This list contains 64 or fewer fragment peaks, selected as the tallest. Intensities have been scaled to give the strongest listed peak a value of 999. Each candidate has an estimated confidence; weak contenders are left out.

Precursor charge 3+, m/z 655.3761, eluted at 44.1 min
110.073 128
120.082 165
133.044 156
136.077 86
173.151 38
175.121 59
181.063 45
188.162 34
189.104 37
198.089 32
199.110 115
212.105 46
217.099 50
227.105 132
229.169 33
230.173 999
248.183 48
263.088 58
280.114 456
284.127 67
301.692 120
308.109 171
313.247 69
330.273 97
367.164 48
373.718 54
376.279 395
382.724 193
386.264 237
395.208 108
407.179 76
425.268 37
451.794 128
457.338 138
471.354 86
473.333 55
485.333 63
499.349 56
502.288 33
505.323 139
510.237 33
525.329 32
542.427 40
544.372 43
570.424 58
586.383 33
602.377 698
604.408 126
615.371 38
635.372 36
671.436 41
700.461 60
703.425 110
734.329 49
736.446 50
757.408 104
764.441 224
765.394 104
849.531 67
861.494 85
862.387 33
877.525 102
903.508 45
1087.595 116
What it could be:
* C[Carbamidomethyl]FVK[TMT6plex]LPEGTTPEK[TMT6plex] - 0.99
Modifications: carbamidomethylation on C1, a TMT 6/10/11-plex tag on K4 and a TMT 6/10/11-plex tag on K13
Chemical formula: C83[13C]8H148N18[15N]2O25S
Theoretical neutral mass: 1963.0854 Da
Matched intensity: 69%
Cleavages seen: 9 of 12
Order taken from the database: C1-F2, P6-E7, G8-T9
Peak annotations:
- 120.082: imm. F
- 133.044: a1
- 199.110: internal-TP
- 227.105: internal-PE
- 230.173: whole tag
- 280.114: a2
- 284.127: internal-PEG
- 301.692: y3++
- 308.109: b2
- 373.718: b4-H2O++
- 376.279: y1
- 382.724: b4++
- 407.179: b3
- 457.338: internal-VK[TMT6plex]
- 471.354: internal-K[TMT6plex]L
- 505.323: y2
- 570.424: internal-VK[TMT6plex]L
- 602.377: y3
- 604.408: internal-FVK[TMT6plex]
- 703.425: y4
- 736.446: a4
- 764.441: b4
- 849.531: a5
- 861.494: y6
- 877.525: b5
- 1087.595: y8

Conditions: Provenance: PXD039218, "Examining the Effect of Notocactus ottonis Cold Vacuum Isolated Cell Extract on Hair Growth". The peptides result from digestion with trypsin. Which instrument and fragmentation? Q Exactive and HCD.